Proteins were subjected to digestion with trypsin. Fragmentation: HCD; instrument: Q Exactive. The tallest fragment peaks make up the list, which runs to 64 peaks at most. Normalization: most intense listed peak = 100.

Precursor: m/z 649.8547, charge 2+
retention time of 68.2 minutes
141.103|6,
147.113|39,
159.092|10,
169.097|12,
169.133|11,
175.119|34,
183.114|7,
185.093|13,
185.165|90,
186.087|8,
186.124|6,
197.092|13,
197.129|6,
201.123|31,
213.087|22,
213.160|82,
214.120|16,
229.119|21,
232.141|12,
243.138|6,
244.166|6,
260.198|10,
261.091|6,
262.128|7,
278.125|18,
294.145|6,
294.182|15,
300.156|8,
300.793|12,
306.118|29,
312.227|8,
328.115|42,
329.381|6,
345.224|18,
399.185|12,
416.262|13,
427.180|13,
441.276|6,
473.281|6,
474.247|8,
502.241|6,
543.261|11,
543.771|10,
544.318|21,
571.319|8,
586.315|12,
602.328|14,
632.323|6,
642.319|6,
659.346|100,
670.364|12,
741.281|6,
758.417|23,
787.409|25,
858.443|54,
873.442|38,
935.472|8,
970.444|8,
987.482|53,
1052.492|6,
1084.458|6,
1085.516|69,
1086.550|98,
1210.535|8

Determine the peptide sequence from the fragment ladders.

The precursor ion (m/z 649.8547, charge 2+) has a neutral mass of 1297.695 Da.

The y ladder begins at 19.018 (water plus a proton) and is read from the C-terminus:
y1 175.119: +156.101 = R
y3 345.224: +170.105 = tentatively A + V, or G + L/I, order unknown
y4 473.281: +128.057 = Q
y5 544.318: +71.037 = A
y6 659.346: +115.028 = D
y7 787.409: +128.063 = Q
y8 858.443: +71.034 = A
y9 987.482: +129.039 = E
y10 1086.550: +99.068 = V
Gap from the last y ion to MH+: 212.15 = tentatively L/I + V, order unknown

Series: b; read from: N-terminus; start: a proton (1.007):
b2 213.160: +212.153 = tentatively L/I + V, order unknown
b3 312.227: +99.067 = V
b4 441.276: +129.049 = E

So far the sequence reads (212.153 Da)VEAQDAQ(170.105 Da)R, with masses in place of the unread parts.

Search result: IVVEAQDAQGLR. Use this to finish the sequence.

IV accounts for the 212.153 gap (calc. 212.152).
GL accounts for the 170.105 gap (calc. 170.106).
Peptide mass: 1297.699 Da (calculated).

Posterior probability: 99%
What each peak is:
ion	m/z
y6	659.35
y10	1086.55
a2	185.17
b2	213.16
y8	858.44
y9	987.48
y1	175.12
internal-VE-28	201.12
y7	787.41
internal-VE	229.12
y5	544.32
y3	345.22
y10(2+)	543.77
b3	312.23
y9-17	970.44
internal-QG	186.09
internal-VEA	300.16
y6-17	642.32
b4	441.28
y4	473.28
Probable co-eluting peptide: VNPDDVGGEALGR/2 at m/z 649.82, with b2 214.12, y2 232.14, y4 416.26, y6 602.33, y8 758.42, y9 873.44, y11 1085.52